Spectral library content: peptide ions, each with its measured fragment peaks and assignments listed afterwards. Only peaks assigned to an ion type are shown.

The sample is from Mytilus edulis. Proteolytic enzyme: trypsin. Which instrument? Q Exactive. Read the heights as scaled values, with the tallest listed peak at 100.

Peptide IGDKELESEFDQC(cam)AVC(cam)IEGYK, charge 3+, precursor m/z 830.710
215.139 10 = int(EL-CO)
217.081 8 = int(ES)
243.133 9 = int(EL)
244.092 22 = int(DQ)
331.143 21 = int(C(cam)AV)
367.196 50 = y3+
430.189 8 = int(GDKE)
478.225 17 = y4-H2O+
496.239 43 = y4+
525.261 21 = b5-H2O+
543.277 30 = b5+
609.326 32 = y5+
656.355 20 = b6+
769.352 100 = y6+
785.404 30 = b7+
868.424 63 = y7+
872.430 20 = b8+
939.456 83 = y8+
983.455 16 = b9-H2O+
1001.477 43 = b9+
1099.489 55 = y9+
1210.523 23 = y10-NH3+
1263.560 19 = b11+
1342.583 7 = y11+
Reliability: 99%

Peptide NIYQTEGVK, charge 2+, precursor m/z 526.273
84.045 11 = imm E-H2O
84.081 29 = imm K-NH3
86.097 60 = imm L/I
87.055 9 = a1+
101.071 6 = imm Q
102.055 5 = imm E
129.102 28 = y1-H2O+
130.086 11 = y1-NH3+
136.075 71 = imm Y
147.112 18 = y1+
200.139 100 = a2+
228.134 13 = b2+
231.095 3 = int(TE)
258.143 2 = y5-H2O++
288.116 6 = int(TEG)
292.129 7 = int(YQ)
303.202 13 = y3+
393.175 2 = int(YQT)
432.244 5 = y4+
533.292 20 = y5+
643.339 6 = y6-H2O+
644.325 9 = y6-NH3+
661.354 12 = y6+
806.402 4 = y7-H2O+
824.412 46 = y7+
Reliability: 99%

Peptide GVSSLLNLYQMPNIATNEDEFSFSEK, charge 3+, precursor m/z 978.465
212.103 76 = int(PN)
216.098 9 = int(TN)
228.134 29 = int(LN)
258.145 16 = y2-H2O+
276.155 8 = y2+
292.128 23 = int(YQ)
313.151 8 = b4-H2O+
325.187 49 = int(PNI)
341.217 20 = int(LLN)
345.177 8 = y3-H2O+
363.187 47 = y3+
391.197 23 = int(NLY)
396.222 8 = int(PNIA)
405.214 9 = int(LYQ)
426.236 7 = b5-H2O+
456.227 8 = int(MPNI)
510.252 42 = y4+
597.287 62 = y5+
654.349 20 = b7-NH3+
671.375 8 = b7+
744.354 42 = y6+
767.427 21 = b8-NH3+
784.456 20 = b8+
855.386 17 = y7-H2O+
873.398 42 = y7+
930.487 8 = b9-NH3+
988.426 63 = y8+
1099.459 8 = y9-H2O+
1117.466 38 = y9+
1189.584 18 = b11-NH3+
1206.619 20 = b11+
1214.488 8 = y10-NH3+
1231.509 48 = y10+
1314.539 15 = y11-H2O+
1332.555 100 = y11+
1385.589 21 = y12-H2O+
1386.575 33 = y12-NH3+
1403.597 99 = y12+
1516.679 7 = y13+
1709.774 16 = y15-H2O+
1710.759 22 = y15-NH3+
1727.771 42 = y15+
1728.772 51 = y15+ isotope
Reliability: 99%